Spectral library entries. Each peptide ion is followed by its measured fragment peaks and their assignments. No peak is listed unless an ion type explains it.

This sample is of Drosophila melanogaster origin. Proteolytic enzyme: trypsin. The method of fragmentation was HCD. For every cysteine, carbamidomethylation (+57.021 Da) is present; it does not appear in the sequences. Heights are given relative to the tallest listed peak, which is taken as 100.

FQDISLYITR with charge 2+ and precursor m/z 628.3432
(120.082 100) imm F
(980.546 43) y8
(752.432 31) y6
(175.120 25) y1
(391.162 18) b3
(276.136 17) b2
(865.517 16) y7
(136.076 15) imm Y
(259.109 11) b2-NH3
(552.318 11) y4
(201.124 9) internal-IS
(244.094 9) internal-QD
(1091.578 7) y9-NH3
(101.072 7) imm Q
(173.129 6) internal-IS-CO
(665.403 6) y5
(374.135 5) b3-NH3
(276.169 5) y2
(197.130 5) internal-IT-H2O
(215.140 3) internal-IT
Conf.: very high, 99%